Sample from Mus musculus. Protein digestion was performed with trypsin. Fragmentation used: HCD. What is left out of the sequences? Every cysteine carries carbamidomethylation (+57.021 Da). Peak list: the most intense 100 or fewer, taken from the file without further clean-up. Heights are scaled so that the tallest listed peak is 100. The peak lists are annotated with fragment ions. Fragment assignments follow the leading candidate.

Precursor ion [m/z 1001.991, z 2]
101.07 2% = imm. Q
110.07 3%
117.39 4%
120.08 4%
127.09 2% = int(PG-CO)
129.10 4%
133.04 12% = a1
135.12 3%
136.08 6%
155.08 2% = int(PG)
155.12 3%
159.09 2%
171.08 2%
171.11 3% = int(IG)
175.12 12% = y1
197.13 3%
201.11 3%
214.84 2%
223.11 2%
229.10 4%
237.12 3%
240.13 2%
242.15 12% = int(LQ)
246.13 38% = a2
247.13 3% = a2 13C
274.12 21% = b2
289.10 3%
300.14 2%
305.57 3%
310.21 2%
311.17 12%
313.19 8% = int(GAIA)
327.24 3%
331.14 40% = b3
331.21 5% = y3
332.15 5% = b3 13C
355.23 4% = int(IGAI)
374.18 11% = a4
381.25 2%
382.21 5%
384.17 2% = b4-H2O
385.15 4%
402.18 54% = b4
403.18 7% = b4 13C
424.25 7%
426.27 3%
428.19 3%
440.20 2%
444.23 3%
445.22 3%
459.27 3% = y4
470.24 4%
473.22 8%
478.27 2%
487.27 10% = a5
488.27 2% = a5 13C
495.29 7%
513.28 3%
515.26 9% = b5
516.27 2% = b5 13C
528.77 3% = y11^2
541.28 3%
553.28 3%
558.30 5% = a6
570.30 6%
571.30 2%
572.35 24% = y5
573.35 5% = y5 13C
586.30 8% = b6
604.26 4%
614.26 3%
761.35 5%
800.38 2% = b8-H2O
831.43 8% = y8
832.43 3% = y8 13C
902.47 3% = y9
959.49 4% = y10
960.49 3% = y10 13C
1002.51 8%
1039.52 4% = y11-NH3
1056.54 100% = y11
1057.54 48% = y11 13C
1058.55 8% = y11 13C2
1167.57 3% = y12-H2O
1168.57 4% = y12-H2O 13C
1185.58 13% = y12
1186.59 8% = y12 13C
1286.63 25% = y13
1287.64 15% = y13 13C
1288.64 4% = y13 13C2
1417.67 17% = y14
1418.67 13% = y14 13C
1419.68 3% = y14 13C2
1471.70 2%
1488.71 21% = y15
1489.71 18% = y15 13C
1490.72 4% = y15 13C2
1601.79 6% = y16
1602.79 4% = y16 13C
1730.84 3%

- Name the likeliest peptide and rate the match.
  {"CIGAIAMTEPGAGSDLQGVR": "secure"}

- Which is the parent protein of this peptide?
  Long-chain specific acyl-CoA dehydrogenase, mitochondrial (Acadl, P51174), residues 166 to 185.